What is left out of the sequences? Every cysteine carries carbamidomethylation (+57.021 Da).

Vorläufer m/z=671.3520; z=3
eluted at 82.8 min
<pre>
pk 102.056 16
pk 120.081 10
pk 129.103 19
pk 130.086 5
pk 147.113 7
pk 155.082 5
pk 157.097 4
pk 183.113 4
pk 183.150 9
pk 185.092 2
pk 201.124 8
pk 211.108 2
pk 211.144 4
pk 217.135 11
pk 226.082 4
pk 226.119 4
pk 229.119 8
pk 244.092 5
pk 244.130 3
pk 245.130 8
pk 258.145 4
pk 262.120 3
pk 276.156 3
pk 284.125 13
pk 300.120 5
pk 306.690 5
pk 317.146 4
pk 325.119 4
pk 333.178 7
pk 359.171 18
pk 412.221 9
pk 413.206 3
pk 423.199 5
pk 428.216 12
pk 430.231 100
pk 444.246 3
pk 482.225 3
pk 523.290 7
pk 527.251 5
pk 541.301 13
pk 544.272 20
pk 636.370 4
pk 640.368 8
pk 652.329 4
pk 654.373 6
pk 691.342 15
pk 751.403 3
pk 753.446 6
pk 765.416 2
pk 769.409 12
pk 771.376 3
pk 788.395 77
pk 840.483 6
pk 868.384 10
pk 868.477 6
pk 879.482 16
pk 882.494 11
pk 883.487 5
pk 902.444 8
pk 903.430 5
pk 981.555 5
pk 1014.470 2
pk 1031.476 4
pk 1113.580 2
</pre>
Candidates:
  LPSDKLVEVENPFNPGEK: almost certain, 99%
Modified residues: none
Elemental formula: C90H142N22O30
Precursor error: +3.9 ppm
Cleavages seen: 15 of 17
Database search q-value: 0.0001
Protein match: Glutaconate CoA-transferase subunit A (HMPREF9195_01431, A0AA87NU66)
Neutral mass: 2011.034 Da
Ions assigned: 102.06: immonium E, 120.08: immonium F, 129.10: y1-H2O+, 130.09: y1-NH3+, 147.11: y1+, 155.08: int(PG), 157.10: int(PS-CO), 183.15: a2+, 185.09: int(PS), 201.12: int(VE-CO), 211.11: int(VE-H2O), 211.14: b2+, 217.14: int(PF-CO), 226.08: int(EN-H2O), 229.12: int(VE), 244.09: int(EN), 244.13: int(DK), 245.13: int(PF), 258.15: y2-H2O+, 262.12: int(FN), 276.16: y2+, 284.13: int(PGE), 300.12: int(PSD), 333.18: y3+, 359.17: int(NPF), 412.22: y4-H2O+, 413.21: b4+, 428.22: int(PSDK), 430.23: y4+, 444.25: int(SDKL), 523.29: b5-H2O+, 527.25: y5-NH3+, 541.30: b5+, 544.27: y5+, 636.37: b6-H2O+, 640.37: int(PSDKLV), 654.37: b6+, 691.34: y6+, 753.45: b7+, 771.38: y7-NH3+, 788.40: y7+, 882.49: b8+, 902.44: y8+, 981.56: b9+, 1031.48: y9+

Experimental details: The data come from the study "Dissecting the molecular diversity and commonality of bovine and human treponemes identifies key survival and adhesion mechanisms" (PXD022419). Conditions of this sample: organism: Treponema sp. T19; material: cell pellet. The protease used was trypsin. Instrument used: Q Exactive.